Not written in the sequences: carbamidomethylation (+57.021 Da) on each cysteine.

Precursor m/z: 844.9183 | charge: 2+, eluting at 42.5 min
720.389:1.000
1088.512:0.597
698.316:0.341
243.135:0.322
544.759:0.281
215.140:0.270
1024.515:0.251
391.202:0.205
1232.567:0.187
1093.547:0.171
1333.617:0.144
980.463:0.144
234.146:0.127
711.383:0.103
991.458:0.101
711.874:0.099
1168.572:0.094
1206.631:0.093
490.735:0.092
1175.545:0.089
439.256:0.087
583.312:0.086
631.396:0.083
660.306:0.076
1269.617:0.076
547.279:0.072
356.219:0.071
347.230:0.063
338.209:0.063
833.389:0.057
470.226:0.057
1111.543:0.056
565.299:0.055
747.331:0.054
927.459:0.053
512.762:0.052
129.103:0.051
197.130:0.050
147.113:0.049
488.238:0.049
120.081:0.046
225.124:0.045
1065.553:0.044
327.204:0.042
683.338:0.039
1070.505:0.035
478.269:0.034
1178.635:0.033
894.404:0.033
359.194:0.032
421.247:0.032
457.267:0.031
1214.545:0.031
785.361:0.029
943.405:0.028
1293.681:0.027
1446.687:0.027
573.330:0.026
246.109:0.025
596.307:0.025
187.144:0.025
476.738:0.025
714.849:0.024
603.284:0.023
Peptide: ELLTGSPPFSGPDPM(ox)K (prob. 99%)
Modified residues: oxidation on M15
Chemical formula: C75H117N17O25S
Calculated monoisotopic mass: 1687.8127 Da
Precursor error: +5.5 ppm
Bond coverage: 12 of 15
Measured neutral mass: 1687.822 Da
Residues the ladder does not order: E1-L2, P12-D13, P14-M15
Marked peaks:
  1088.512 y10
  243.135 b2
  544.759 y10 2+
  215.140 a2
  1024.515 y10-CH4SO
  391.202 y3
  1232.567 y12
  1333.617 y13
  991.458 y9
  1168.572 y12-CH4SO
  1175.545 y11
  439.256 b4-H2O
  583.312 b6-H2O
  660.306 y6
  1269.617 y13-CH4SO
  356.219 b3
  338.209 b3-H2O
  1111.543 y11-CH4SO
  747.331 y7
  927.459 y9-CH4SO
  512.762 y10-CH4SO 2+
  129.103 y1-H2O
  147.113 y1
  120.081 immonium F
  225.124 b2-H2O
  327.204 y3-CH4SO
  683.338 y7-CH4SO
  1070.505 y10-H2O
  894.404 y8
  359.194 internal LTGS
  457.267 b4
  1214.545 y12-H2O
  1446.687 y14
  246.109 internal TGS
  596.307 y6-CH4SO
  714.849 y14-H2O 2+
  603.284 y5

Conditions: Material from Homo sapiens was analysed. Fragmentation was carried out by HCD.